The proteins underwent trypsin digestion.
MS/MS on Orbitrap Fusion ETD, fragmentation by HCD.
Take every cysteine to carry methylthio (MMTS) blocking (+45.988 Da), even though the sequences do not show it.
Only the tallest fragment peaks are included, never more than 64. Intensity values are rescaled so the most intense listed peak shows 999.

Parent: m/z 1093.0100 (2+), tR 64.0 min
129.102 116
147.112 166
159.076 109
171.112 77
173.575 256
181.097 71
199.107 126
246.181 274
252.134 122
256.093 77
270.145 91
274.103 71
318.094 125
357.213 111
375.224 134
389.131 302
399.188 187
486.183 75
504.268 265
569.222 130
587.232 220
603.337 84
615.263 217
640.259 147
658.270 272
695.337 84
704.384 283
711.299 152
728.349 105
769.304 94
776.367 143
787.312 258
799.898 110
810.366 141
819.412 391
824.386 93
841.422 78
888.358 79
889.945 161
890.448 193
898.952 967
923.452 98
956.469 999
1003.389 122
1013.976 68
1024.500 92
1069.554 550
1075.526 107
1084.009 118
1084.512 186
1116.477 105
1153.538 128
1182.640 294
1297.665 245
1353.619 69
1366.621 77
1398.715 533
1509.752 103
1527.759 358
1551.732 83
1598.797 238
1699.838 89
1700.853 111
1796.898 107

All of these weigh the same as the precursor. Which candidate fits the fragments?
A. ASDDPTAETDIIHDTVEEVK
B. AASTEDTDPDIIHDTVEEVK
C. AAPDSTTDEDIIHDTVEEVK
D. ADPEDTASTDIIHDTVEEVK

The answer is A, ASDDPTAETDIIHDTVEEVK. b and y ions matched: 30 for A, 16 for B, 15 for C and 17 for D.

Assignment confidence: 99%
Ion assignments:
y1-H2O 129.102
y1 147.112
b2 159.076
PT-CO internal 171.112
PT-H2O internal 181.097
PT internal 199.107
y2 246.181
PTA-H2O internal 252.134
b3-H2O 256.093
PTA internal 270.145
b3 274.103
SDD internal 318.094
y3-H2O 357.213
y3 375.224
b4 389.131
PTAE internal 399.188
b5 486.183
y4 504.268
b6-H2O 569.222
b6 587.232
y5 603.337
PTAETD internal 615.263
b7-H2O 640.259
b7 658.270
y6 704.384
b8-H2O 769.304
b8 787.312
y14(2+) 799.898
y7 819.412
y15-H2O(2+) 841.422
b9 888.358
y16-H2O(2+) 889.945
y16-H2O(2+)+i 890.448
y16(2+) 898.952
y8 956.469
b10 1003.389
y18(2+) 1013.976
y9 1069.554
prec-H2O(2+) 1084.009
prec-H2O(2+)+i 1084.512
b11 1116.477
y10 1182.640
y11 1297.665
b13 1366.621
y12 1398.715
y13-H2O 1509.752
y13 1527.759
y14 1598.797
y15 1699.838
y15+i 1700.853
y16 1796.898